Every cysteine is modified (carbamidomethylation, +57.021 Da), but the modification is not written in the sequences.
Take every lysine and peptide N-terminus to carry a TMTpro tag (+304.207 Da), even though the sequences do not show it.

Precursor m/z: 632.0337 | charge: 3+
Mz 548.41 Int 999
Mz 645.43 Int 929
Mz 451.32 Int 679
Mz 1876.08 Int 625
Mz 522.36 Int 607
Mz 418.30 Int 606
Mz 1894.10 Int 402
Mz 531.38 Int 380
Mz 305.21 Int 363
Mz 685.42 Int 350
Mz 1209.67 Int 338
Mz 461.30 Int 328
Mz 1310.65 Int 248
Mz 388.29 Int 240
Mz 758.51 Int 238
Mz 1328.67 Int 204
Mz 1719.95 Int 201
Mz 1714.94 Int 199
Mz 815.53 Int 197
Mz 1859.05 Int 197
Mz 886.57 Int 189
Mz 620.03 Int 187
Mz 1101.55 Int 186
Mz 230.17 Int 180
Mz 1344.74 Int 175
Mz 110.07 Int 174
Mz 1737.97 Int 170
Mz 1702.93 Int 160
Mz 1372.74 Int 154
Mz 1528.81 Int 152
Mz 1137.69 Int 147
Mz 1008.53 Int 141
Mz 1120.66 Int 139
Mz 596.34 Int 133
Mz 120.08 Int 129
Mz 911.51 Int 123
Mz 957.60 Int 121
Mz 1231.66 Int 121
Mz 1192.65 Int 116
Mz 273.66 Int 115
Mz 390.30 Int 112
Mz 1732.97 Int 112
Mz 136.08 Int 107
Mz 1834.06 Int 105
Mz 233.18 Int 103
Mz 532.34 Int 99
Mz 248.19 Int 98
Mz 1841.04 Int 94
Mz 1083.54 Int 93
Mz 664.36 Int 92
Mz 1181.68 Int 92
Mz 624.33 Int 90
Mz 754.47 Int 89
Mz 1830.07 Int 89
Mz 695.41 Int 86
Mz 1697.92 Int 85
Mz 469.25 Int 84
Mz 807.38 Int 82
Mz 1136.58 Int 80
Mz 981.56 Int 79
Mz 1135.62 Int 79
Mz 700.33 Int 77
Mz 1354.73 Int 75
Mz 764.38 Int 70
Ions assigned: 451.32 is y1 +K; 522.36 is y2 +A; 685.42 is y3 +Y; 469.25 is y5++ +LD[Cation:Al]; 1008.53 is y6 +A; 1136.58 is y8 +GA; 418.30 is b1 +L; 531.38 is b2 +L; 645.43 is b3 +N; 758.51 is b4 +I; 815.53 is b5 +G; 886.57 is b6 +A; 957.60 is b7 +A; 1209.67 is b9 +LD[Cation:Al]; 1372.74 is b10 +Y; 807.38 is y4-NH3; 1231.66 is y9-H2O; 1192.65 is b9-NH3; 1354.73 is b10-H2O; 390.30 is a1; 1181.68 is a9; 1344.74 is a10; 1894.10 is parent; 136.08 is imm(Y); 305.21 is tag ion
Assignment: LLNIGAALDYAK with an aluminium ion in place of three protons (+23.958 Da) (unlocalised)
Estimated probability: 90%
Species: Python bivittatus

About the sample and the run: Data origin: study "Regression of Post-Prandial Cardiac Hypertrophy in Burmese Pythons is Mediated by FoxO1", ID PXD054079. In terms of species, the sample is from Python bivittatus. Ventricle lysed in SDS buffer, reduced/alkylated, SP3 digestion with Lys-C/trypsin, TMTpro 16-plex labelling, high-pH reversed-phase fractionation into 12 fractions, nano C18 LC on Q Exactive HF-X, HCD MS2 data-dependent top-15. Experimental condition: material: heart ventricle tissue; mixed: pooled feeding timepoints (TMT multiplex). Protease for the digest: trypsin. Spectra were acquired on Q Exactive HF-X. Processing: isotope clusters collapsed and converted to charge 1; other peaks left as measured.